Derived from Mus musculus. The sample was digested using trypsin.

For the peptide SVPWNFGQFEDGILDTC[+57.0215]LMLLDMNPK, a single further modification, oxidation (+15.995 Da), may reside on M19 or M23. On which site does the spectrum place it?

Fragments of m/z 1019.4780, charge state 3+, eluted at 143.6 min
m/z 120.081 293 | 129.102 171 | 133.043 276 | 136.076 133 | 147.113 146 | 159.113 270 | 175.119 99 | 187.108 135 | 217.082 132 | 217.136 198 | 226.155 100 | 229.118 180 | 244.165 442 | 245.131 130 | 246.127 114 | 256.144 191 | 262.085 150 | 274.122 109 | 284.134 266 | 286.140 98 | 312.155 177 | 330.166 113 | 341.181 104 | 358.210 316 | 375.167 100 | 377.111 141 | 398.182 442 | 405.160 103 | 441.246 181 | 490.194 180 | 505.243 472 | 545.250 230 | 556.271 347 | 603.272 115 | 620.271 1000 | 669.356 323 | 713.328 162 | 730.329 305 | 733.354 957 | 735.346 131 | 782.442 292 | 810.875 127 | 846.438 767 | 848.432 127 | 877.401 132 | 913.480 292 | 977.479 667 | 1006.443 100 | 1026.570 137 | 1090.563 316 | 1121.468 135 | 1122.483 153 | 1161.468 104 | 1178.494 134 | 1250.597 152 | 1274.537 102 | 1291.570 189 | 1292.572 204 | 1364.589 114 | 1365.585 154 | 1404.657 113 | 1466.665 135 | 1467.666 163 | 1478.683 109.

M23 carries the modification: SVPWNFGQFEDGILDTC[+57.0215]LMLLDM[+15.9949]NPK. Judged by y5 at 620.271, y6 at 733.354 and y7 at 846.438, the fit is to M23 and not to M19.

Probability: 0.99
Fragment assignments: 147.113 (y1), 244.165 (y2), 358.210 (y3), 505.243 (y4), 620.271 (y5), 733.354 (y6), 846.438 (y7), 977.479 (y8), 1090.563 (y9), 1250.597 (y10), 1466.665 (y12), 187.108 (b2), 1364.589 (b12), 129.102 (y1-18), 226.155 (y2-18), 341.181 (y3-17), 441.246 (y4-64), 556.271 (y5-64), 669.356 (y6-64), 782.442 (y7-64), 913.480 (y8-64), 1026.570 (y9-64), 159.113 (a2), 217.082 (internal DT), 217.136 (internal LM-28), 229.118 (internal LD), 245.131 (internal LM), 246.127 (internal C[+57.0215]L-28), 262.085 (internal TC[+57.0215]), 274.122 (internal C[+57.0215]L), 286.140 (internal DGI), 312.155 (internal LDT-18), 330.166 (internal LDT), 375.167 (internal TC[+57.0215]L), 377.111 (internal DTC[+57.0215]), 398.182 (internal PWN), 405.160 (internal C[+57.0215]LM), 490.194 (internal LDTC[+57.0215]), 545.250 (internal PWNF), 730.329 (internal PWNFGQ), 120.081 (immonium F), 133.043 (immonium C(cam)), 1365.585 (b12 M+1), 1467.666 (y12 M+1)